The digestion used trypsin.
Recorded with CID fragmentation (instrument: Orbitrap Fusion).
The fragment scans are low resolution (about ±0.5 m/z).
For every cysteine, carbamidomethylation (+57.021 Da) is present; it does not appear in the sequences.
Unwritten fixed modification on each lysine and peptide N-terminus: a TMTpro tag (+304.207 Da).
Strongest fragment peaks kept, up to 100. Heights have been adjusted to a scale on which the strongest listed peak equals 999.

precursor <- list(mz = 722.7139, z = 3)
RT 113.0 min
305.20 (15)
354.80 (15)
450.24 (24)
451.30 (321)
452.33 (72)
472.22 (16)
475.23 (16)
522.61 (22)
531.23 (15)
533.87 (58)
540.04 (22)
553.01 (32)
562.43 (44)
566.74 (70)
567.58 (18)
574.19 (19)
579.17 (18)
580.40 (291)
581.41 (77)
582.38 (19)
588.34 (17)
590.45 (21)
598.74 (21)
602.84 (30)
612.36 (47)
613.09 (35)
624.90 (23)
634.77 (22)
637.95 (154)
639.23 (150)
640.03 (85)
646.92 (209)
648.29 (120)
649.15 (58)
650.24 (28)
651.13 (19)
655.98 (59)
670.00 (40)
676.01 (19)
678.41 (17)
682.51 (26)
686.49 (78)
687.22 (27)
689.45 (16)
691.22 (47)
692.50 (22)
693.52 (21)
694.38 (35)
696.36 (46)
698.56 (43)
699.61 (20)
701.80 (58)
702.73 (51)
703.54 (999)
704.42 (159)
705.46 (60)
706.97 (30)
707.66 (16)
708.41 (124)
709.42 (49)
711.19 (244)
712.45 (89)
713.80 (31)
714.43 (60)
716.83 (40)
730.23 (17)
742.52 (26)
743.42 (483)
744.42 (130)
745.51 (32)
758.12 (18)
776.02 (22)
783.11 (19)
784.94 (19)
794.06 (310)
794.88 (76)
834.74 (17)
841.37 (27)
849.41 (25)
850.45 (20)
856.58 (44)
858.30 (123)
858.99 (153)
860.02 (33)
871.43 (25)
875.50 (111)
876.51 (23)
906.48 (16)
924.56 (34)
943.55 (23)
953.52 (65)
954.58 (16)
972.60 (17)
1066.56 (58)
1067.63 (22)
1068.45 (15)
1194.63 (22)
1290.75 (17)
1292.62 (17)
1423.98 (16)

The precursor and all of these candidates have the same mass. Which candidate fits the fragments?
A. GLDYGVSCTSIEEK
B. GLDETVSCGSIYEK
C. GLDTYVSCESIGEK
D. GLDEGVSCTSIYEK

D (GLDEGVSCTSIYEK).

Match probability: 99%
Ions assigned: y1 at 451.30, y1 13C at 452.33, y2 at 580.40, y2 13C at 581.41, b3 at 590.45, y7(2+) at 602.84, b9(2+) at 612.36, b10(2+) at 655.98, b11-H2O(2+) at 703.54, b11(2+) at 712.45, y3 at 743.42, y3 13C at 744.42, b12(2+) at 794.06, y4 at 856.58, b13(2+) at 858.30, b6 at 875.50, b6 13C at 876.51, y5 at 943.55